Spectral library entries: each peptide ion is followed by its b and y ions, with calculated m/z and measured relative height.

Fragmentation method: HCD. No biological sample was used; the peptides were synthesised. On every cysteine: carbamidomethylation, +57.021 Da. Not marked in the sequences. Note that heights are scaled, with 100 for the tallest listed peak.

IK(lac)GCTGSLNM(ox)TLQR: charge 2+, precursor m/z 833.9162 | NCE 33
175.119[47%] <y1>
303.178[23%] <y2>
314.207[100%] <b2>
371.229[51%] <b3>
416.262[20%] <y3>
517.309[22%] <y4>
664.345[13%] <y5>
778.388[39%] <y6>
891.472[21%] <y7>
978.504[24%] <y8>
1035.525[59%] <y9>
1136.573[44%] <y10>
1353.625[19%] <y12>

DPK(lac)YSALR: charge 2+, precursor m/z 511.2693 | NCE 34
175.119[60%] <y1>
213.087[10%] <b2>
288.203[14%] <y2>
332.153[3%] <b5^2>
359.240[7%] <y3>
405.229[3%] <y6^2>
413.203[24%] <b3>
446.272[42%] <y4>
453.756[30%] <y7^2>
609.336[100%] <y5>
809.452[37%] <y6>

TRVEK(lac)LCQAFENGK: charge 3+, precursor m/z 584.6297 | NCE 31
147.113[100%] <y1>
204.134[42%] <y2>
258.156[25%] <b2>
318.177[40%] <y3>
343.695[30%] <b5^2>
357.224[37%] <b3>
447.220[14%] <y4>
486.267[30%] <b4>
533.753[4%] <y9^2>
594.288[39%] <y5>
633.811[12%] <y10^2>
665.325[27%] <y6>
686.383[34%] <b5>
793.384[20%] <y7>
799.467[30%] <b6>
825.917[5%] <y13^2>
953.415[4%] <y8>

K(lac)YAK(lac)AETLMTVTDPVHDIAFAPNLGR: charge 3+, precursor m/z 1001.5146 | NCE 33
175.119[30%] <y1>
364.187[45%] <b2>
435.224[95%] <b3>
556.320[41%] <y5>
605.820[17%] <y11^2>
627.357[26%] <y6>
703.881[20%] <y13^2>
774.426[27%] <y7>
811.918[17%] <y15^2>
845.463[42%] <y8>
861.452[14%] <y16^2>
911.976[63%] <y17^2>
936.467[12%] <b7>
958.547[42%] <y9>
977.496[36%] <y18^2>
1034.038[12%] <y19^2>
1073.574[45%] <y10>
1084.562[21%] <y20^2>
1149.083[16%] <y21^2>
1184.602[21%] <y22^2>
1210.633[32%] <y11>
1320.178[21%] <y24^2>
1406.754[100%] <y13>
1521.781[26%] <y14>
1622.828[36%] <y15>

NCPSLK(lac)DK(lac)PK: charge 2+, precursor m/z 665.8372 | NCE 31
147.113[62%] <y1>
244.166[19%] <y2>
275.081[2%] <b2>
386.687[20%] <b6^2>
444.282[16%] <y3>
459.166[4%] <b4>
480.274[1%] <y7^2>
528.800[100%] <y8^2>
559.309[24%] <y4>
592.784[1%] <b9^2>
759.425[24%] <y5>
772.366[2%] <b6>
872.509[20%] <y6>
959.541[21%] <y7>
1056.594[80%] <y8>

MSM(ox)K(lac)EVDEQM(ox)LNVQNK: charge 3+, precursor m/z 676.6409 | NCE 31
147.113[100%] <y1>
195.111[39%] <y3^2>
244.645[1%] <y4^2>
261.156[48%] <y2>
358.208[3%] <y6^2>
366.115[21%] <b3>
389.214[32%] <y3>
397.675[12%] <b6^2>
488.283[34%] <y4>
519.710[5%] <b8^2>
560.277[3%] <y9^2>
566.231[23%] <b4>
602.326[68%] <y5>
695.274[40%] <b5>
715.410[46%] <y6>
794.342[24%] <b6>
862.445[26%] <y7>
905.422[12%] <y14^2>
909.369[14%] <b7>
941.405[1%] <b15^2>
1119.546[2%] <y9>
1234.573[1%] <y10>
1313.506[2%] <b10>
1540.633[1%] <b12>

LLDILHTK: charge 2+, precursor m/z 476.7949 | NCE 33
147.113[11%] <y1>
227.175[21%] <b2>
248.160[12%] <y2>
342.202[20%] <b3>
363.711[2%] <y6^2>
385.219[42%] <y3>
420.253[5%] <y7^2>
498.303[22%] <y4>
611.388[22%] <y5>
726.414[100%] <y6>
839.499[32%] <y7>

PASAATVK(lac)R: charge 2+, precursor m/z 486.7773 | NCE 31
169.097[63%] <b2>
175.119[17%] <y1>
256.129[22%] <b3>
323.698[1%] <y5^2>
327.166[9%] <b4>
359.216[1%] <y6^2>
375.235[6%] <y2>
398.203[3%] <b5>
402.732[1%] <y7^2>
438.251[1%] <y8^2>
474.303[8%] <y3>
499.251[1%] <b6>
575.351[24%] <y4>
646.388[39%] <y5>
717.425[24%] <y6>
798.436[1%] <b8>
804.457[100%] <y7>
875.495[51%] <y8>

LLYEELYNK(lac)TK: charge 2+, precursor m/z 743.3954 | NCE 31
147.113[100%] <y1>
227.175[90%] <b2>
248.160[11%] <y2>
390.239[8%] <b3>
448.277[21%] <y3>
484.258[29%] <y7^2>
519.281[14%] <b4>
562.320[26%] <y4>
619.819[6%] <b9^2>
648.324[6%] <b5>
838.467[31%] <y6>
967.509[34%] <y7>
1038.514[3%] <b8>
1096.552[32%] <y8>
1238.630[2%] <b9>
1259.615[40%] <y9>
1372.699[4%] <y10>

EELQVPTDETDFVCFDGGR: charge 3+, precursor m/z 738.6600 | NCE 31
175.119[44%] <y1>
232.140[6%] <y2>
259.092[19%] <b2>
276.132[3%] <y5^2>
289.162[45%] <y3>
356.148[40%] <y6^2>
404.189[20%] <y4>
500.235[24%] <b4>
551.257[22%] <y5>
587.253[1%] <y10^2>
599.304[44%] <b5>
696.356[53%] <b6>
711.288[100%] <y6>
810.356[6%] <y7>
1142.521[6%] <b10>
1173.499[19%] <y10>
1302.542[2%] <y11>
1503.685[9%] <b13>
1663.716[5%] <b14>